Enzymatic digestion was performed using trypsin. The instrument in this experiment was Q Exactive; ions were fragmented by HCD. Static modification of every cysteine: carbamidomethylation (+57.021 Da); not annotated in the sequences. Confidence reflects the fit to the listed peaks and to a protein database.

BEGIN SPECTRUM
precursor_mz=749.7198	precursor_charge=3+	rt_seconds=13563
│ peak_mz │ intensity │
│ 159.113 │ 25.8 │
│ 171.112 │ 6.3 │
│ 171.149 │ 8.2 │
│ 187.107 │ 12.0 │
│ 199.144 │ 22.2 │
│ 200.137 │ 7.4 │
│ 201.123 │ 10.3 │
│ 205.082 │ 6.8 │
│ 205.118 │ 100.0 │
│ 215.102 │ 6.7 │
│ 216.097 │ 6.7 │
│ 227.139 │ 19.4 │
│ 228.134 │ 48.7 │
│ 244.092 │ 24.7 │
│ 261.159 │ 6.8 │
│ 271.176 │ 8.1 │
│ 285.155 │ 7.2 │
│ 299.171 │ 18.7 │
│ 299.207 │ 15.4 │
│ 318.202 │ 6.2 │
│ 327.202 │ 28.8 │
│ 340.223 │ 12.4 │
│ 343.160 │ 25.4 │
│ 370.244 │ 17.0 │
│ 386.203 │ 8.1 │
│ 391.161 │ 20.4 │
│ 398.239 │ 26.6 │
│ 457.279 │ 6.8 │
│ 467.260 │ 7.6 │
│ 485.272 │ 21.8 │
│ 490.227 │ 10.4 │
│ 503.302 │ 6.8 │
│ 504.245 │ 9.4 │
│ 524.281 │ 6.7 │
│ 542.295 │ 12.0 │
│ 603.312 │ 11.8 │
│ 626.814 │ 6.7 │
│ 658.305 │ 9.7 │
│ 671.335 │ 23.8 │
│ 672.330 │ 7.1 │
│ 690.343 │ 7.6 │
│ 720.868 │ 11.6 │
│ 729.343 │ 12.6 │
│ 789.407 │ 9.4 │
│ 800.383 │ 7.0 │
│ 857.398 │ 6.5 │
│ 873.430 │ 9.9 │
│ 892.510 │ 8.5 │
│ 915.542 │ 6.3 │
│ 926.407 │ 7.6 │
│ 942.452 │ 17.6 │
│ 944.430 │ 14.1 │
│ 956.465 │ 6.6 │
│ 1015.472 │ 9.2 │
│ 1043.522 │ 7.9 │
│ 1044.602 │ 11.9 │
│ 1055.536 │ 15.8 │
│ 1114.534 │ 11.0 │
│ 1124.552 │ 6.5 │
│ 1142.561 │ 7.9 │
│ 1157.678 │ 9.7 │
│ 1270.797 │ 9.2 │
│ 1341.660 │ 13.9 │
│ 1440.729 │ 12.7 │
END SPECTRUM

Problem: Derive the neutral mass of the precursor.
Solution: Evaluating 3 × (m/z − 1.00728) gives 2246.138 Da.

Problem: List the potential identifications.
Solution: GGIVASGPTSDLSQAVVDQFLSV
Conf.: confident, 99%

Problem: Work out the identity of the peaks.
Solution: 171.11 -> internal GI, 171.15 -> internal VV-CO, 187.11 -> y2-H2O, 199.14 -> internal VV, 200.14 -> a3, 201.12 -> internal LS, 205.12 -> y2, 215.10 -> internal VD, 216.10 -> internal SQ, 228.13 -> b3, 244.09 -> internal DQ, 261.16 -> internal FL, 299.17 -> internal QAV, 299.21 -> a4, 318.20 -> y3, 327.20 -> b4, 343.16 -> internal VDQ, 370.24 -> a5, 386.20 -> internal SQAV, 391.16 -> internal DQF, 398.24 -> b5, 457.28 -> a6, 467.26 -> b6-H2O, 485.27 -> b6, 490.23 -> internal VDQF, 504.25 -> internal DQFL, 524.28 -> b7-H2O, 542.30 -> b7, 690.34 -> y6-H2O, 789.41 -> y7-H2O, 942.45 -> b11, 1055.54 -> b12, 1124.55 -> b13-H2O, 1142.56 -> b13, 1341.66 -> b15, 1440.73 -> b16